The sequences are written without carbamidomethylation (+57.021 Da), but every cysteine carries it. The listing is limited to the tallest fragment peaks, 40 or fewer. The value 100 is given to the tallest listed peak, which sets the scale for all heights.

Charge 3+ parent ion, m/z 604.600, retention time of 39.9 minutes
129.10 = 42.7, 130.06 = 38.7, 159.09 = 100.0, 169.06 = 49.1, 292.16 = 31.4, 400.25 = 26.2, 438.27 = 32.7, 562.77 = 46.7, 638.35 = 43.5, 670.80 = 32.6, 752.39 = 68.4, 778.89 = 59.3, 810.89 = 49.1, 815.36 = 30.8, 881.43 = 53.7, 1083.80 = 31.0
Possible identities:
- EGGNNDTGWENAEYKK: 90%
Calculated mass: 1810.7758 Da; Matched intensity: 68%; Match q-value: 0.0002; Protein's organism: Bacillus atrophaeus; Observed mass: 1810.778 Da; Residues whose order the peaks leave open: E1-N5, D6-T7, G8-W9, A12-E13, Y14-K16
Peak annotations: y3 at 438.27; y5 at 638.35; y6 at 752.39; y7 at 881.43; y9++ at 562.77; y11++ at 670.80; y1-H2O at 129.10; b2-H2O at 169.06; int. YK at 292.16; W immonium at 159.09

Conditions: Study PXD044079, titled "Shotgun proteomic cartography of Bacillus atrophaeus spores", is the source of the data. The origin of the sample is Bacillus atrophaeus ATCC 9372. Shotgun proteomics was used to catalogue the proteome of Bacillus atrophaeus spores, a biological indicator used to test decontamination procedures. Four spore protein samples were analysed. The peptides come from proteins digested with trypsin. Note that the instrument was Q Exactive HF.